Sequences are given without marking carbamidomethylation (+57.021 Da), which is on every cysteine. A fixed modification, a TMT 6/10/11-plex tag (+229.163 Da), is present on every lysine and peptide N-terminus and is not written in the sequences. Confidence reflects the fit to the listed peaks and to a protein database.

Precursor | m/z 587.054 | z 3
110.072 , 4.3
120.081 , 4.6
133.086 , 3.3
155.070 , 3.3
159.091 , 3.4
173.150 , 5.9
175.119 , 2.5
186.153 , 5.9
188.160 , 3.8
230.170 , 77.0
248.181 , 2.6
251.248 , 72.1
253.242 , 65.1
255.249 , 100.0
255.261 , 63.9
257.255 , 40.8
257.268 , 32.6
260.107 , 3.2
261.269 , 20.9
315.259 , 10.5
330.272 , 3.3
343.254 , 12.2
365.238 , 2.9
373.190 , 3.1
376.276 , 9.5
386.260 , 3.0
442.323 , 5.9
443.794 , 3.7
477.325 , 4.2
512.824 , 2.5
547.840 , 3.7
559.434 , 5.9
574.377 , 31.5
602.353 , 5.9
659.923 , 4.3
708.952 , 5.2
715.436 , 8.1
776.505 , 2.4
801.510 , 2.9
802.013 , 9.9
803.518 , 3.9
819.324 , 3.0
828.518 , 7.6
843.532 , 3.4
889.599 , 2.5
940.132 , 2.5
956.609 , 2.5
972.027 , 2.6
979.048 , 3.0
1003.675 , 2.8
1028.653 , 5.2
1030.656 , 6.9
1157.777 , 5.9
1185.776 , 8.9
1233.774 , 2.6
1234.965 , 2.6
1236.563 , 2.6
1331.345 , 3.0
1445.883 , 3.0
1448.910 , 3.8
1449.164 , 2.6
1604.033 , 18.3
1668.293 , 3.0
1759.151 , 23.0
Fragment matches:
y1+ 376.276
y2+ 477.325
y3+ 574.377
y8++ 708.952
b1+ 343.254
b2+ 442.323
b3+ 602.353
b4+ 715.436
b5+ 828.518
b6+ 1185.776
a1+ 315.259
a6+ 1157.777
parent+ 1759.151
cleaved tag 230.170
Leading candidate: IVCLLKPTK
Estimated confidence: 0.90
Calculated monoisotopic mass: 1758.1410 Da
Matched intensity: 28%
Bonds covered: 8 of 8
Protein: Cellular retinoic acid-binding protein 1 (A0A3Q2C6M3)
Protein positions: 34-42
Order not shown by the fragments: none

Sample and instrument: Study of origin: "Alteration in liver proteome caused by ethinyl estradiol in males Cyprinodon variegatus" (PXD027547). The origin of the sample is Cyprinodon variegatus. The proteins underwent trypsin digestion. Data acquired on LTQ Orbitrap Elite.